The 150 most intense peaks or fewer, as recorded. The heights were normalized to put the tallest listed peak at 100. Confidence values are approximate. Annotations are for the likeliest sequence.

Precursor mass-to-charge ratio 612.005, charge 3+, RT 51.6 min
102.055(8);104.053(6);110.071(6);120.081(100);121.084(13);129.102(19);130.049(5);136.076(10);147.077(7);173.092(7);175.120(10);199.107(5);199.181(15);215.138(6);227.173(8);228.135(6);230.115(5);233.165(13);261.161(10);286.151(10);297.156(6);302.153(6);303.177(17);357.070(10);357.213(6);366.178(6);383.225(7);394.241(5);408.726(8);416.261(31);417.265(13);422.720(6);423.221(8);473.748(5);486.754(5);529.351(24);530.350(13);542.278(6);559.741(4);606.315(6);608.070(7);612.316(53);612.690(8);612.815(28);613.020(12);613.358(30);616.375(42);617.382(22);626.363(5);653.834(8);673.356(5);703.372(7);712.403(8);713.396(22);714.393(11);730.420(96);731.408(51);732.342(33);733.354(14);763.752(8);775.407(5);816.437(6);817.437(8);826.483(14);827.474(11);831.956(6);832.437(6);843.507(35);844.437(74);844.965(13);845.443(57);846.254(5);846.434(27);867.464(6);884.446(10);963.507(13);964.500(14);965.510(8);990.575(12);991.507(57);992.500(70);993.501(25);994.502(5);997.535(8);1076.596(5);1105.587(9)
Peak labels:
147.08 → y(1) +Q
303.18 → y(2) +R
416.26 → y(3) +L
529.35 → y(4) +L
616.38 → y(5) +S
730.42 → y(6) +N
843.51 → y(7) +L
990.58 → y(8) +F
173.09 → b(2) +TA
366.18 → b(7)^2+
844.44 → b(8) +L
422.72 → b(8)^2+
991.51 → b(9) +F
130.05 → y(1)-NH3
286.15 → y(2)-NH3
712.40 → y(6)-H2O
713.40 → y(6)-NH3
826.48 → y(7)-NH3
816.44 → a(8)
963.51 → a(9)
199.18 → internal-LL-CO
227.17 → internal-LL
228.14 → internal-LN
233.17 → internal-LF-CO
261.16 → internal-LF
102.06 → imm(E)
104.05 → imm(M)
120.08 → imm(F)
121.08 → imm(F) M+1
417.27 → y(3) M+1
530.35 → y(4) M+1
617.38 → y(5) M+1
714.39 → y(6)-NH3 M+1
845.44 → b(8) M+1
Candidate sequences:
1. TAARMAELFLNSLLRQ	99%
Chemical formula: C80H136N24O23S | Share of listed intensity explained: 55% | Protein match: 6,7-dimethyl-8-ribityllumazine synthase (ribH, B2UNE9) | Position in protein: 147-162 | Neutral mass: 1832.993 Da | Residues the ladder does not order: T1-A2, A3-E7

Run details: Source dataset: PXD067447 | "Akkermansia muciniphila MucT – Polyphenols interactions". Source species: Akkermansia muciniphila ATCC BAA-835. Sample details: strain: MucT (ATCC BAA-835); material: cells; medium: basal medium; treatment: vehicle control; time: 21 h. Digested with trypsin. Measured on Orbitrap Exploris 480 (HCD).